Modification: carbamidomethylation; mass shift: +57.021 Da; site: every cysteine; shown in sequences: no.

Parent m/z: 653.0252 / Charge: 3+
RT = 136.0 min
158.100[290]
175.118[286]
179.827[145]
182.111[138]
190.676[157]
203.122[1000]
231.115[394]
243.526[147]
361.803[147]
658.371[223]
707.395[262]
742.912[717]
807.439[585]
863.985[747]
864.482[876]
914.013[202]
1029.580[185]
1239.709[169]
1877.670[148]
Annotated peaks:
y1 +R 175.12
y9 1029.58
y12++ +VER 707.40
y13++ +A 742.91
y14++ +E 807.44
y15++ +L 863.99
b2 +MV 231.12
a2 203.12
y15++ isotope 864.48
Sequences that fit:
* MVLEAVERPLLEAVMTR, highly likely, 90%
Formula: C85H149N23O25S2; Error: +0.1 ppm; Matched intensity: 74%; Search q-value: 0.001; From protein: Putative Fis-like DNA-binding protein (Rmet_0428, Q1LRB2); Residues: 32-48; Neutral mass: 1956.054 Da; Termini: one end was not made by the enzyme

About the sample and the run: The sample under study is from Cupriavidus metallidurans CH34. Sample details: medium: Tris-buffered mineral salt medium with sodium gluconate. The proteins underwent trypsin digestion. Instrument: Orbitrap Exploris 480 (fragmentation by HCD).